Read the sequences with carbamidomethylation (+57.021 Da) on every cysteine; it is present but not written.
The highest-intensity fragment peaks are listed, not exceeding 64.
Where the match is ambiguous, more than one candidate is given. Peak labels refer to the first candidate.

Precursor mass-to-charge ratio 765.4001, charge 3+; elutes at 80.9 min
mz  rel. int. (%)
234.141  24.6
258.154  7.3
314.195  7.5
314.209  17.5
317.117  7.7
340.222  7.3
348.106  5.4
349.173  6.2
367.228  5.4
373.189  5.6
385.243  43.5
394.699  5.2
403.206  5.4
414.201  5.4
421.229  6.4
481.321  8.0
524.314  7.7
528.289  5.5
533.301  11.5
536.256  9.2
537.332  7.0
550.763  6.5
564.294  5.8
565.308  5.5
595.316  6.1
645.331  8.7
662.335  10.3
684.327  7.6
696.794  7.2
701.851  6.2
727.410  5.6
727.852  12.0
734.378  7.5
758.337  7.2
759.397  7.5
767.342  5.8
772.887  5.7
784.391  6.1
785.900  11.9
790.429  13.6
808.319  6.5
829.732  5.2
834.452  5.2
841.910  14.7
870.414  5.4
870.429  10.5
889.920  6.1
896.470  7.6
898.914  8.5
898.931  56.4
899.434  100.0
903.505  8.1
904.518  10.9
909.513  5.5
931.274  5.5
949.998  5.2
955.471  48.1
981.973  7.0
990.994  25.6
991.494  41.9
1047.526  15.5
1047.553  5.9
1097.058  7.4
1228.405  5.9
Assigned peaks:
m/z 234.141: y2
m/z 314.209: b3
m/z 349.173: y3
m/z 367.228: b4-H2O
m/z 385.243: b4
m/z 533.301: y5
m/z 537.332: b6-H2O
m/z 662.335: y6
m/z 684.327: y12^2
m/z 727.410: b8
m/z 727.852: y13^2
m/z 759.397: precursor-H2O^3
m/z 784.391: y14^2
m/z 790.429: y7
m/z 841.910: y15^2
m/z 870.414: y16^2
m/z 889.920: y17-H2O^2
m/z 898.931: y17^2
m/z 899.434: y17^2 isotope
m/z 903.505: y8
m/z 909.513: b10-H2O
m/z 955.471: y18^2
m/z 981.973: y19-H2O^2
m/z 990.994: y19^2
m/z 991.494: y19^2 isotope
m/z 1047.526: y20^2
m/z 1097.058: y21^2
Hits:
- TVLAIGGDLSDADYIKEAIDSK, probability 0.65
- TVLALGGDLSDADYIKEAIDSK, probability 0.35
I/L variants: identical fragment masses.
Precursor neutral mass: 2293.178 Da

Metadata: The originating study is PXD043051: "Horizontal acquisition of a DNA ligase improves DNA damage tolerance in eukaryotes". Origin (species): Adineta vaga. Proteins were digested with trypsin. Measured on timsTOF Pro.